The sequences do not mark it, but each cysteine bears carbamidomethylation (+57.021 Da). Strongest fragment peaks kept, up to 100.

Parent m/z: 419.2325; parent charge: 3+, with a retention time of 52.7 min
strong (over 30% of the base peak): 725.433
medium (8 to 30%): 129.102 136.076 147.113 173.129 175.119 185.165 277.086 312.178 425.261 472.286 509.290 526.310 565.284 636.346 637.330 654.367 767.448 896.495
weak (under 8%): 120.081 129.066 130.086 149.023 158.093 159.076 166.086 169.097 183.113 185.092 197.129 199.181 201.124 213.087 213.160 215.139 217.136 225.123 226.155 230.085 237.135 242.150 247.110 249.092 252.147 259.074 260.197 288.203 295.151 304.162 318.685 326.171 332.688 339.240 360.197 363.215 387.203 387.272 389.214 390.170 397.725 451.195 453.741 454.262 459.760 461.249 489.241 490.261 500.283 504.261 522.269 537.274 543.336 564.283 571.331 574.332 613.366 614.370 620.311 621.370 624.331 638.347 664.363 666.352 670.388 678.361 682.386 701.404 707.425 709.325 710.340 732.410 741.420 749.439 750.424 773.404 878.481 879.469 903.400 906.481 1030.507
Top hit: LVM[+15.9949]ELQTLHR - high, 99%
Mods: oxidation on M3
Chemical formula: C54H94N16O16S
Calculated mass: 1254.6754 Da
Share of listed intensity explained: 34%
Cleavages seen: 8 of 9
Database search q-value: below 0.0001
Protein: Cilia- and flagella-associated protein 58 central coiled coil domain-containing protein (g.34947, A0A1B6ES40)
Identified fragments:
ion	m/z
y(1)-17	158.093
y(1)	175.119
a(2)	185.165
b(2)	213.160
y(2)-17	295.151
y(2)	312.178
y(5)-18(2+)	318.685
b(3)	360.197
M[+15.9949]EL internal	390.170
y(3)	425.261
b(4)	489.241
y(8)(2+)	522.269
y(4)	526.310
y(5)	654.367
y(6)-18	749.439
y(6)-17	750.424
y(6)	767.448
y(7)-18	878.481
y(7)-17	879.469
y(7)	896.495

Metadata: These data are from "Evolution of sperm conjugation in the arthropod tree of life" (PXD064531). Conditions of this sample: organism: Cuerna striata; material: spermatostyles (pooled from several males); extract: SDS-PAGE gel slice, in-gel tryptic digest; fraction: gel slice 2. Proteolysis was carried out with trypsin. Recorded on Orbitrap Fusion Lumos.